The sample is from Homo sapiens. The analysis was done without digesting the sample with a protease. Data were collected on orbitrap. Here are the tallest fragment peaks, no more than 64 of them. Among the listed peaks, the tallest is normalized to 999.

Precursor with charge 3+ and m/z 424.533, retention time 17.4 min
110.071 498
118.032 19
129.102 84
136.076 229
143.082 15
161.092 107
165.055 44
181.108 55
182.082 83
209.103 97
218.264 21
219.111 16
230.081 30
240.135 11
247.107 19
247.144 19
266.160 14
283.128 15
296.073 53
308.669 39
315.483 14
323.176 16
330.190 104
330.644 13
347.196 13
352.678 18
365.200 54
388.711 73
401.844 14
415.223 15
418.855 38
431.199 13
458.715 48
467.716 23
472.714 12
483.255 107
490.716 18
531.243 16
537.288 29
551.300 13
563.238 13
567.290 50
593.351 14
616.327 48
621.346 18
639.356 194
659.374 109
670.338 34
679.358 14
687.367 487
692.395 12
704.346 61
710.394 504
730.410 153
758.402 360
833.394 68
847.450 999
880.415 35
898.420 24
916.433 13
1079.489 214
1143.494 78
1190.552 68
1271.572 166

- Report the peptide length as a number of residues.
  Residues: 9.

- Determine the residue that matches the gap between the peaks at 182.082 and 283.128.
  With a residue mass of 101.048, threonine (T) matches the gap of 101.046.

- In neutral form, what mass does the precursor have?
  Result 1270.577 Da; calc: (m/z − 1.00728) × 3.

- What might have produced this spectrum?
  KYM(ox)EHRQTY
Confidence: 0.99
Runners-up: -

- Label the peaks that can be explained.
  110.071 immonium H, 136.076 immonium Y, 182.082 y(1), 283.128 y(2), 352.678 y(5)²⁺, 418.855 p-NH3³⁺, 458.715 y(7)-CH4SO²⁺, 490.716 y(7)²⁺, 563.238 y(8)-H2O²⁺, 567.290 y(4), 704.346 y(5), 833.394 y(6), 916.433 y(7)-CH4SO, 1079.489 y(8)-CH4SO, 1143.494 y(8)

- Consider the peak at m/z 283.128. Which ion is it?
  What appears at m/z 283.128 is y(2), namely the last 2 residues (TY), charge 1+.

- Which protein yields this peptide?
  Histone acetyltransferase KAT7 (KAT7, O95251), residues 282 to 290.

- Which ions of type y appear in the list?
  y1, y2, y4, y5, y6, y7 and y8.